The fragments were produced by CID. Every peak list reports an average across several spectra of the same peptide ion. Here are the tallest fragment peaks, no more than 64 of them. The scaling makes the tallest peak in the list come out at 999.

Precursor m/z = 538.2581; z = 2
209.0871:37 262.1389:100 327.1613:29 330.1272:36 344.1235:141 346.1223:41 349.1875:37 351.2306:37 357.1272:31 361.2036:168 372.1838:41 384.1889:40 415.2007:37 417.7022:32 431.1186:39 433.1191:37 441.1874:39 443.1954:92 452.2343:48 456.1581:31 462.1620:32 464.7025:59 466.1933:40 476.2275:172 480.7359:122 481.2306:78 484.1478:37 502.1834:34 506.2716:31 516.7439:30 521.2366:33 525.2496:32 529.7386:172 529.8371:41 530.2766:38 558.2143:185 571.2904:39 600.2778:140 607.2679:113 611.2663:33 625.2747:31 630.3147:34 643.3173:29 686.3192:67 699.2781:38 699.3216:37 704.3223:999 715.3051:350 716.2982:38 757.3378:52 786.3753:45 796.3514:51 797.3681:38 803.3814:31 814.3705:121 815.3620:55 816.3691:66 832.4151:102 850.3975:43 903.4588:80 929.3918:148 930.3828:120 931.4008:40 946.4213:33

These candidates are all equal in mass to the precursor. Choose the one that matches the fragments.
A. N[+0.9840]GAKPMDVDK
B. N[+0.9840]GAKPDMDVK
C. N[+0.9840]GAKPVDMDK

(A)

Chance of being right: 0.99
Interpreted peaks:
262.1389 → y2
330.1272 → DVD internal
344.1235 → PMD internal
361.2036 → y3
372.1838 → b4
443.1954 → PMDV internal
452.2343 → y8++
476.2275 → y4
480.7359 → y9++
481.2306 → y9++ isotope
529.7386 → parent-NH3++
558.2143 → PMDVD internal
600.2778 → b6
607.2679 → y5
686.3192 → y6-H2O
704.3223 → y6
715.3051 → b7
716.2982 → b7 isotope
786.3753 → a8
796.3514 → b8-H2O
797.3681 → b8-H2O isotope
814.3705 → b8
815.3620 → b8 isotope
832.4151 → y7
903.4588 → y8
929.3918 → b9
930.3828 → b9 isotope
931.4008 → b9 2nd isotope